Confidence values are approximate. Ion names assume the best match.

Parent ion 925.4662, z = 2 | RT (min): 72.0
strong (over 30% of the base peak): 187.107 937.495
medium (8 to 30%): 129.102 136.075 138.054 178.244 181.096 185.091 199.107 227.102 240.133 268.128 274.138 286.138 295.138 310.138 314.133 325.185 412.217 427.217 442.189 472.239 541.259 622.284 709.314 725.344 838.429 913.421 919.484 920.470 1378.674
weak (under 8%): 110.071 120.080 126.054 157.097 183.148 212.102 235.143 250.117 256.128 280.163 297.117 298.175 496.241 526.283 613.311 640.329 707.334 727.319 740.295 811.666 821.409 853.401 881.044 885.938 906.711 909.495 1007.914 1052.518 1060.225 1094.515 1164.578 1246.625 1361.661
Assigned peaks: 187.107 y2 | 937.495 b9 | 838.429 b8 | 412.217 b4 | 274.138 y3 | 472.239 y5 | 442.189 PETN internal | 913.421 y9 | 268.128 PTS-H2O internal | 325.185 PIN internal | 427.217 PSEI internal | 185.091 b2 | 920.470 b9-NH3 | 725.344 b7 | 227.102 PE internal | 181.096 PT-H2O internal | 286.138 PTS internal | 314.133 PSE internal | 199.107 PT internal | 1378.674 b13 | 919.484 b9-H2O | 157.097 a2 | 298.175 b3 | 909.495 a9 | 526.283 PSEIV internal | 1361.661 b13-NH3 | 280.163 b3-H2O | 256.128 y3-H2O | 707.334 b7-H2O | 212.102 NP internal | 1246.625 b12-H2O
ID: SPINPSEIVPETNPTSPA
ID confidence: very strong
Formula: C80H128N20O30 | Monoisotopic mass: 1848.9105 Da | Backbone bonds with an ion: 9 of 17 | Taxon: Homo sapiens

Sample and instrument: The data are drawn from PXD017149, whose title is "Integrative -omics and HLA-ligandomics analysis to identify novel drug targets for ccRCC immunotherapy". The sample was prepared from Homo sapiens. Experimental condition: material: tumor tissue; clinical group: clear cell renal cell carcinoma; extract: HLA class II peptides (Tü39 and L243 immunoprecipitation). The peptides went into the measurement without being digested by a protease. Tandem mass spectra were obtained on LTQ Orbitrap by means of HCD fragmentation.